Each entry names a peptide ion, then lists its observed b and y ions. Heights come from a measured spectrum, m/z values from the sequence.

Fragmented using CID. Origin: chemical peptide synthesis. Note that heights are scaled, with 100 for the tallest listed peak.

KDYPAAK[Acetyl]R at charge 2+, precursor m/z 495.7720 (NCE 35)
175.119 4% <y1>
244.129 11% <b2>
292.679 6% <y5(2+)>
323.663 2% <b6(2+)>
345.224 7% <y2>
374.211 12% <y6(2+)>
407.193 29% <b3>
408.716 6% <b7(2+)>
416.262 8% <y3>
431.725 5% <y7(2+)>
487.299 100% <y4>
504.245 2% <b4>
575.282 2% <b5>
584.352 79% <y5>
646.320 5% <b6>
747.415 48% <y6>
816.425 4% <b7>
862.442 59% <y7>

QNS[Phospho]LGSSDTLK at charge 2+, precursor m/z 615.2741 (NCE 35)
243.109 3% <b2>
260.197 4% <y2>
361.245 8% <y3>
410.107 4% <b3>
476.271 17% <y4>
494.223 3% <y9(2+)>
523.191 5% <b4>
551.245 16% <y10(2+)>
563.304 33% <y5>
580.213 10% <b5>
650.336 27% <y6>
707.357 100% <y7>
754.277 4% <b7>
820.441 11% <y8>
869.304 3% <b8>
970.351 1% <b9>
987.439 6% <y9>
1083.435 8% <b10>
1101.482 12% <y10>

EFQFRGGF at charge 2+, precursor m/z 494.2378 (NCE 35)
166.086 59% <y1>
223.108 13% <y2>
277.118 14% <b2>
280.129 37% <y3>
292.153 1% <y5(2+)>
354.677 1% <b5(2+)>
356.182 30% <y6(2+)>
383.188 3% <b6(2+)>
405.177 8% <b3>
411.698 41% <b7(2+)>
429.716 8% <y7(2+)>
436.230 81% <y4>
552.245 3% <b4>
583.299 100% <y5>
708.346 5% <b5>
711.357 24% <y6>
822.389 10% <b7>

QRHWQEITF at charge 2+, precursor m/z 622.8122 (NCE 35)
267.134 30% <y2>
285.167 10% <b2>
368.686 5% <b5(2+)>
380.218 3% <y3>
422.226 10% <b3>
433.207 44% <b6(2+)>
480.732 14% <y7(2+)>
489.749 84% <b7(2+)>
509.261 16% <y4>
540.273 100% <b8(2+)>
558.783 5% <y8(2+)>
608.305 12% <b4>
637.319 3% <y5>
736.364 16% <b5>
823.398 5% <y6>
865.406 11% <b6>
960.457 14% <y7>
978.490 28% <b7>
1079.538 2% <b8>

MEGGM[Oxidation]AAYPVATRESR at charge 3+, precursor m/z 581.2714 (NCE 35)
261.090 6% <b2>
262.151 3% <y2>
458.254 5% <y8(2+)>
522.169 2% <b5>
539.786 5% <y9(2+)>
575.304 8% <y10(2+)>
610.823 13% <y11(2+)>
664.243 1% <b7>
684.340 5% <y12(2+)>
712.851 8% <y13(2+)>
740.832 2% <b14(2+)>
741.362 100% <y14(2+)>
805.883 19% <y15(2+)>

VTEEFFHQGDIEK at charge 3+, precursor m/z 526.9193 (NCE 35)
201.123 10% <b2>
389.239 3% <y3>
413.706 2% <y7(2+)>
459.209 1% <b4>
487.241 4% <y8(2+)>
509.735 4% <b8(2+)>
561.288 6% <y5>
595.759 1% <b10(2+)>
625.296 11% <y10(2+)>
652.301 4% <b11(2+)>
689.817 100% <y11(2+)>
740.341 82% <y12(2+)>

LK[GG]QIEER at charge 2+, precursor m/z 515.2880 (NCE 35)
175.119 11% <y1>
299.190 2% <b4(2+)>
304.162 18% <y2>
337.677 2% <y5(2+)>
356.229 28% <b2>
428.232 3% <b6(2+)>
433.204 30% <y3>
458.746 51% <y6(2+)>
484.288 25% <b3>
546.288 30% <y4>
597.372 13% <b4>
674.347 100% <y5>
726.414 10% <b5>
855.457 8% <b6>
916.485 3% <y6>